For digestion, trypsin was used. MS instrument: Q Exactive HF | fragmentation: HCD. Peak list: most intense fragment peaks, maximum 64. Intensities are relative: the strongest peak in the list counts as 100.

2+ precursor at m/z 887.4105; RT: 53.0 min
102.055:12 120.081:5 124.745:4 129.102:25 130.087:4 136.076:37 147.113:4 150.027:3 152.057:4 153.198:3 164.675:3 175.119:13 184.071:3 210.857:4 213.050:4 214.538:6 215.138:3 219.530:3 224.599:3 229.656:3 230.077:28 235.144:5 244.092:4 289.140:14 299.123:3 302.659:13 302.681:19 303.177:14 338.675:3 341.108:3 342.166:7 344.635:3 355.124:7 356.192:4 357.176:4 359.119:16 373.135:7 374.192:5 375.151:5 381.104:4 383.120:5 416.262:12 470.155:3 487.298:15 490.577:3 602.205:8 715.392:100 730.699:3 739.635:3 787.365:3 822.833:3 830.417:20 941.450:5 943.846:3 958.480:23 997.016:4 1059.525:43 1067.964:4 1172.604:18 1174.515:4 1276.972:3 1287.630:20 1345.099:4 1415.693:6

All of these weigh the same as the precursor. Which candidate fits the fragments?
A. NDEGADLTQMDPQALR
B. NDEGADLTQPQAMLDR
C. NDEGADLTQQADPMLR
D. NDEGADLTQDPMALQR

Answer: D, NDEGADLTQDPMALQR.

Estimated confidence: very strong
Peak labels:
102.055: immonium E
175.119: y1
213.050: b2-NH3
215.138: LT internal
230.077: b2
244.092: QD internal
303.177: y2
341.108: b3-H2O
357.176: GADL internal
359.119: b3
373.135: DEGA internal
416.262: y3
470.155: b5-NH3
487.298: y4
602.205: b6
715.392: y6
830.417: y7
941.450: y8-NH3
958.480: y8
1059.525: y9
1172.604: y10
1287.630: y11
1415.693: y13